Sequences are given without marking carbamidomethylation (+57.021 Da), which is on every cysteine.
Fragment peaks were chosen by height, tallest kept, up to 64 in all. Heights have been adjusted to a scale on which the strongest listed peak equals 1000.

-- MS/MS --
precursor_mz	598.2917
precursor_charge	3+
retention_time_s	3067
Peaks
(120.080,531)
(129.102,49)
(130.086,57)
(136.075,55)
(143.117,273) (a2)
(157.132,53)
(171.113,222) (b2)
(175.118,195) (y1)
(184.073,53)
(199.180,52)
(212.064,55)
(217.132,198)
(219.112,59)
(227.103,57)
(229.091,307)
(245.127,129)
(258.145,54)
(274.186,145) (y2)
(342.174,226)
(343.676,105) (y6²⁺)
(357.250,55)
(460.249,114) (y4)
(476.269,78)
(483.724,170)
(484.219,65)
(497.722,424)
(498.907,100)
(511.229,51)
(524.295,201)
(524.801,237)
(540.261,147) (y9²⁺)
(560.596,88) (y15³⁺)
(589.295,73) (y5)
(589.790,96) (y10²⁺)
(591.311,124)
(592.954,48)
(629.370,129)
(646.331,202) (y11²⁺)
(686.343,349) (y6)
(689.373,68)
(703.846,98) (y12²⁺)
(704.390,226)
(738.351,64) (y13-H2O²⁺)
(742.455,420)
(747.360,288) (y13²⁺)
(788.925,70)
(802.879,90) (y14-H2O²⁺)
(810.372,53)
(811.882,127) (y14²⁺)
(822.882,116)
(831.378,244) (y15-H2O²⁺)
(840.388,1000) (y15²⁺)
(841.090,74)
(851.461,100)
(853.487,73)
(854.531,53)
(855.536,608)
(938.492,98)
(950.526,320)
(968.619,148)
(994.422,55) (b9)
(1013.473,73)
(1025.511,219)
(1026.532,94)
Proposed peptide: LGESDIVIELPEGEVR with a calcium ion in place of two protons (+37.947 Da); the site is not settled
Estimated confidence: very likely, 90%
From protein: Vitellogenin-1 (vit-1, P55155)
Measured neutral mass: 1791.853 Da

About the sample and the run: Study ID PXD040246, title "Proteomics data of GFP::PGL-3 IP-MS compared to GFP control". Sample origin: Caenorhabditis elegans. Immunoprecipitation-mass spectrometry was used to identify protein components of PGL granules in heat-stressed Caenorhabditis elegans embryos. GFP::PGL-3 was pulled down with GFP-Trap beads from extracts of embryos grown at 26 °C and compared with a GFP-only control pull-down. Sample details: material: embryos; treatment: heat stress (26 °C); extract: GFP-Trap immunoprecipitation. The sample was digested using trypsin. Spectra from Orbitrap Exploris 480, fragmentation method HCD.